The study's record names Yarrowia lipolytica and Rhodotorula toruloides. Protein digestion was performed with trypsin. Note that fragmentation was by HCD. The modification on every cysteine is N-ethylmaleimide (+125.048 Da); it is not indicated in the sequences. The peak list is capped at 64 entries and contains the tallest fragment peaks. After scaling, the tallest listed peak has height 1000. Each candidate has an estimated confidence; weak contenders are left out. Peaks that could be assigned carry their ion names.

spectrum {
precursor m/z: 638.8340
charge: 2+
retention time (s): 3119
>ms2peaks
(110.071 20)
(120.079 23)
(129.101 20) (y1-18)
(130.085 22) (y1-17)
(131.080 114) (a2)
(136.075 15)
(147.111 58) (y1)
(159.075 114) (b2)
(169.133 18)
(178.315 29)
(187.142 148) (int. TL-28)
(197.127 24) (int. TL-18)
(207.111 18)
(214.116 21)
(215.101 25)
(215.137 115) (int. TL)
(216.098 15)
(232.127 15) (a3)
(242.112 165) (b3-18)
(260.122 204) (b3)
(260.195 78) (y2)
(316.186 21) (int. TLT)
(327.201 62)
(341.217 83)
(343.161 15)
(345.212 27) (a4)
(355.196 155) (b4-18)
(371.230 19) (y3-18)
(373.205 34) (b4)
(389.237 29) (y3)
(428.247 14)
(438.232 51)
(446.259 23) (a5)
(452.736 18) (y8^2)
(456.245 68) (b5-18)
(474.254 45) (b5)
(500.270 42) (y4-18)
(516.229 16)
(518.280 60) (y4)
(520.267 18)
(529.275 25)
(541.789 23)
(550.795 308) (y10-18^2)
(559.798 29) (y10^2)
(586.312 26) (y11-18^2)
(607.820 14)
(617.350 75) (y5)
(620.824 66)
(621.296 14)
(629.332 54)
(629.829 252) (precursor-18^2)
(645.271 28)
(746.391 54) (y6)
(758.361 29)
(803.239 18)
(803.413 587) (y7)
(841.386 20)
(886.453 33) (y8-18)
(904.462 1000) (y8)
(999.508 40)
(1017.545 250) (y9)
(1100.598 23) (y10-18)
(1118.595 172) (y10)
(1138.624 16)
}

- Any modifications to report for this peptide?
  The answer is no.

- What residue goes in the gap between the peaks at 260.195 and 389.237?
  The gap is 129.042, which matches glutamate (E), residue mass 129.043.

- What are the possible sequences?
  SATLTGEVEELK
Confidence: secure, 99%

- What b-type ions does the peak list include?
  b2, b3, b4 and b5.